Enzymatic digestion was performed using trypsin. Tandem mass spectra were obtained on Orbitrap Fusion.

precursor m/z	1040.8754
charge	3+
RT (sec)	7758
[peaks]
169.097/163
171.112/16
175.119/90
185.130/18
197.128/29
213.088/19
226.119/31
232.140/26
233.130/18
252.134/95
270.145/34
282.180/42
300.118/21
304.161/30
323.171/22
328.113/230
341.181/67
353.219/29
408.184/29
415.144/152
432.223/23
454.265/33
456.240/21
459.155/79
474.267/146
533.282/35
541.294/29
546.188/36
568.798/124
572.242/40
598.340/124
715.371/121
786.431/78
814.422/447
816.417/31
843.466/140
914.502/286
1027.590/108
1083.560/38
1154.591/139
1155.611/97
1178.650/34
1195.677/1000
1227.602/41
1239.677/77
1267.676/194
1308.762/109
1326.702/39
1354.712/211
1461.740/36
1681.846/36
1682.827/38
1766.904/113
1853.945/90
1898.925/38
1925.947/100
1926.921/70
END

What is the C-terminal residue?
Arginine, written R.

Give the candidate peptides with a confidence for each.
RLNMAEVPATAISPDDMLPAIAQGAIGIER
Confidence: 99%

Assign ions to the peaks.
PA internal: 169.097
IG internal: 171.112
y1: 175.119
AI internal: 185.130
VP internal: 197.128
PD internal: 213.088
PAT-H2O internal: 252.134
PAT internal: 270.145
LPA internal: 282.180
SPD internal: 300.118
y2: 304.161
PDD internal: 328.113
PATA internal: 341.181
PAIA internal: 353.219
SPDD internal: 415.144
PATAI internal: 454.265
b8 2+: 456.240
PDDM internal: 459.155
y4: 474.267
b10-H2O 2+: 533.282
PATAIS internal: 541.294
b11-H2O 2+: 568.798
PDDML internal: 572.242
y12 2+: 598.340
a7: 786.431
b7: 814.422
y8: 843.466
y9: 914.502
y10: 1027.590
b10: 1083.560
b11: 1154.591
y12-NH3: 1178.650
y12: 1195.677
a12: 1239.677
b12: 1267.676
y13: 1308.762
b13: 1354.712
y17: 1766.904
y18: 1853.945
b18: 1925.947

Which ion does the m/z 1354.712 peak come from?
The ion b13 accounts for m/z 1354.712: the first 13 residues (RLNMAEVPATAIS), charge 1+.

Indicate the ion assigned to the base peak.
The ion y12 accounts for m/z 1195.677: the last 12 residues (PAIAQGAIGIER), charge 1+.

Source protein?
Porphobilinogen deaminase (hemC, Q5LMB4, Ruegeria pomeroyi), residues 188 to 217.